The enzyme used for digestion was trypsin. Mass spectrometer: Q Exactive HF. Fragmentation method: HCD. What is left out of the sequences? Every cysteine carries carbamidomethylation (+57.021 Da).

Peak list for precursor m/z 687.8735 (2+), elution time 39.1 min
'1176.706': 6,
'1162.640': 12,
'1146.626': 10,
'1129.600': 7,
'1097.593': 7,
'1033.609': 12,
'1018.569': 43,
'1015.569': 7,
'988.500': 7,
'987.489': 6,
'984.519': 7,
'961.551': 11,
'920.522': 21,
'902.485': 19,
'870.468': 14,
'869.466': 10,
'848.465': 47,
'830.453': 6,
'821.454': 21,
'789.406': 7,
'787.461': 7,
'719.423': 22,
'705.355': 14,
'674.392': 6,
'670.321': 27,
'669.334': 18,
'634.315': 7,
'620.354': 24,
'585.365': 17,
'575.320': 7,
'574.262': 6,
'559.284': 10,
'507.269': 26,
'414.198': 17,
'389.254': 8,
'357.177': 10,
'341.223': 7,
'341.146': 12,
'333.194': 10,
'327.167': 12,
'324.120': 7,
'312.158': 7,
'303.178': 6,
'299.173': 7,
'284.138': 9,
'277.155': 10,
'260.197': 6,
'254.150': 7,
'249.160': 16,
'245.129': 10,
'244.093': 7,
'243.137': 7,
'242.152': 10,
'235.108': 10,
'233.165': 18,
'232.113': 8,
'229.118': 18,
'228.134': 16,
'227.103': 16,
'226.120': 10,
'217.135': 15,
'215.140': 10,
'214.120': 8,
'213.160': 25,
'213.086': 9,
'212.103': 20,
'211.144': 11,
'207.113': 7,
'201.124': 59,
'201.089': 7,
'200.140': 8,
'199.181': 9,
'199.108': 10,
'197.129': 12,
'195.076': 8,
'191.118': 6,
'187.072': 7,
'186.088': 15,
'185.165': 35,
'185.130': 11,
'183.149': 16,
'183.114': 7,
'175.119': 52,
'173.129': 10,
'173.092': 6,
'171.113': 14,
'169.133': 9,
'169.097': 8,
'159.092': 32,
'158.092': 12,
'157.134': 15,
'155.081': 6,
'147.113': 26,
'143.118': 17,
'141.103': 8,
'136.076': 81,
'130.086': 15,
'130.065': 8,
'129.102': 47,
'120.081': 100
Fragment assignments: y1 = 175.119, y3 = 303.178, y5 = 507.269, y6 = 620.354, y7 = 719.423, y8 = 848.465, y9 = 961.551, y10 = 1018.569, y11 = 1146.626, b2 = 229.118, b3 = 357.177, b4 = 414.198, y1-NH3 = 158.092, y8-H2O = 830.453, y11-NH3 = 1129.600, a2 = 201.124, internal-IQG = 299.173, imm(F) = 120.081
Plausible peptides:
* DIQGIEVLGFAGR 0.99
Elemental formula: C61H99N17O19
Calculated monoisotopic mass: 1373.7303 Da
Share of listed intensity explained: 31%
Cleavages seen: 9 of 12